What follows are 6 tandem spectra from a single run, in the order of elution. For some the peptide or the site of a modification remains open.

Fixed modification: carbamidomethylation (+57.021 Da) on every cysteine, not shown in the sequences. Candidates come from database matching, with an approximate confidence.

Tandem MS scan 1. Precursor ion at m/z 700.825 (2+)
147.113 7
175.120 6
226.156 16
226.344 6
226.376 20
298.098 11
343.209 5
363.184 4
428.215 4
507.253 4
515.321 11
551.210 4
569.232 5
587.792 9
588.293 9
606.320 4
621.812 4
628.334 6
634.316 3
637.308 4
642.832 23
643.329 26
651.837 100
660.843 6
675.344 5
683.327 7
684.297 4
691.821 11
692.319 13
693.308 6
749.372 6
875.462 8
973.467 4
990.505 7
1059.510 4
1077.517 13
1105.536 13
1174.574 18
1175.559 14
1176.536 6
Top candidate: KPSDSLS[+79.9663]VASSSR (prob. 0.98)
Calculated monoisotopic mass: 1399.6344 Da
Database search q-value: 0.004
Annotation: p-98^2 651.837 | y12-98 1174.574 | b2 226.156 | p-17^2 692.319 | y11-98 1077.517 | p-18^2 691.821 | y12-98^2 isotope 588.293 | y12-98^2 587.792 | y9-98 875.462 | y1 175.120 | b6 628.334 | y7-98 675.344 | b4 428.215 | y6 606.320 | y5 507.253

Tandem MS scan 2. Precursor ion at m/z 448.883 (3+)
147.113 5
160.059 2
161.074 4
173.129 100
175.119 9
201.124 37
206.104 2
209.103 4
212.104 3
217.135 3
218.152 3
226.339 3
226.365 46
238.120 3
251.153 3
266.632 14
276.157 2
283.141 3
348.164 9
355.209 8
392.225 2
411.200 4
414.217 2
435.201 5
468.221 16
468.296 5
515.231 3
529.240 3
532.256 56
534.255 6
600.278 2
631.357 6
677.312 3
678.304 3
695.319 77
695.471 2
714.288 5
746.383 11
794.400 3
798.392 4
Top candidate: QT[-18.0106]AQGMDYLHAK (prob. 0.70) / QTAQGMD[-18.0106]YLHAK (prob. 0.05)
These differ only in where the modification sits.
Annotation (first sequence): y2-17 201.124 | b5 468.221 | y6 746.383 | y3 355.209 | y5 631.357 | y1 147.113 | b7 714.288 | y4 468.296 | b4 411.200 | b3 283.141 | y2 218.152 | b2 212.104 | internal DYLH 529.240 | y11-17^2 600.278 | internal YLH 414.217

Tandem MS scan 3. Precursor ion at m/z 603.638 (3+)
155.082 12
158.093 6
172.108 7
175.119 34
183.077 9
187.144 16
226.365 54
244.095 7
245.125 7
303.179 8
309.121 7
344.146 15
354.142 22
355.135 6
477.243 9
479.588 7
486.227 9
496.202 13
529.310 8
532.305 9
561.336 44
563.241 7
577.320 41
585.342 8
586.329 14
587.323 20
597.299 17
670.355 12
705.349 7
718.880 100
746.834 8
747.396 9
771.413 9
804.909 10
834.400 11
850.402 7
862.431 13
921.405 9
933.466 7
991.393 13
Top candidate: QAGDPGEPREELPSAVR picked at isotope +1 (prob. 0.90)
Calculated monoisotopic mass: 1806.8860 Da
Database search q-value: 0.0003
Annotation: y13^2 718.880 | y10^2 577.320 | y1 175.119 | b4-18 354.142 | p-18^3 597.299 | internal PG 155.082 | y12^2 670.355 | y15^2 804.909 | b2-17 183.077 | y5 529.310 | a2 172.108 | internal AGD 244.095 | y1-17 158.093

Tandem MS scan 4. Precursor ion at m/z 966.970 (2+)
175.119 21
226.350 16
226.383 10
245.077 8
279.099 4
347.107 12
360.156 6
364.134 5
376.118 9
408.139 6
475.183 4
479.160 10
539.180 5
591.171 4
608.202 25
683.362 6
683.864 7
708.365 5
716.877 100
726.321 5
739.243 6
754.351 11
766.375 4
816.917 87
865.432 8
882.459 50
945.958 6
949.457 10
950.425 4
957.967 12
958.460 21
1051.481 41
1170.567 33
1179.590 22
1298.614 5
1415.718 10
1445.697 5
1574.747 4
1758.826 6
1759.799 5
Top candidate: AGGDAEPRPAEPPAWAGGAR (prob. 0.90)
Calculated monoisotopic mass: 1931.9238 Da
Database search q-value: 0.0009
Annotation: y14^2 716.877 | y16^2 816.917 | y9 882.459 | b11 1051.481 | y12 1179.590 | y1 175.119 | p-17^2 958.460 | p-18^2 957.967 | b8 754.351 | y14-17 1415.718 | y9-17 865.432 | b19 1758.826 | b14-18 1298.614 | y14-17^2 708.365

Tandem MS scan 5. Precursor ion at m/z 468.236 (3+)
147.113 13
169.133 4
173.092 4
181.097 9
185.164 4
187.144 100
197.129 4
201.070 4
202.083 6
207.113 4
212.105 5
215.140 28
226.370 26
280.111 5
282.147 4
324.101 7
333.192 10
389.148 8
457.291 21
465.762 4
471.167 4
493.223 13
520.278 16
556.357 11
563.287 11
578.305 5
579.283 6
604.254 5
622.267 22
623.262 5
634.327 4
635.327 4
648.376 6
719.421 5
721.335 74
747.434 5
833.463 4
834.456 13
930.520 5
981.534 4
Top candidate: MNSSFSVKPFEK picked at isotope +2 (prob. 0.90)
Calculated monoisotopic mass: 1399.6806 Da
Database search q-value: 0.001
Annotation: y4 520.278 | y7 834.456 | y1 147.113 | y5 648.376 | y10^2 578.305 | y6 747.434 | y11^2 635.327 | y8 981.534

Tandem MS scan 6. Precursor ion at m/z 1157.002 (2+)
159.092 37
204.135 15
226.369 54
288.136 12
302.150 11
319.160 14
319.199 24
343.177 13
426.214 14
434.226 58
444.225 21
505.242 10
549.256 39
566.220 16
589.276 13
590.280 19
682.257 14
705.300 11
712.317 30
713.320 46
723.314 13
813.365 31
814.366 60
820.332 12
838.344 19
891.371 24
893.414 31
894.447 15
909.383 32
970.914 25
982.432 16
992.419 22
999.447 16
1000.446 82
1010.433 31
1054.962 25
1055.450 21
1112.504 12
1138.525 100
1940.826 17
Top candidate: GFPAPSQSSTSDEEPGAYWN[+0.9840]GK (prob. 0.90)
Calculated monoisotopic mass: 2311.9869 Da
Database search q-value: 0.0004
Annotation: imm W 159.092 | y8 893.414 | y20^2 1054.962 | y18^2 970.914 | y18 1940.826 | y2 204.135 | y3 319.160 | b3 302.150 | y4 505.242

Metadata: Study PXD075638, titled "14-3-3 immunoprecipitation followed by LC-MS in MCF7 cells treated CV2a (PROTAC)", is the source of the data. Taxonomy: Homo sapiens. Enzymatic digestion was performed using trypsin. Spectra from Orbitrap Exploris 480, fragmentation method HCD.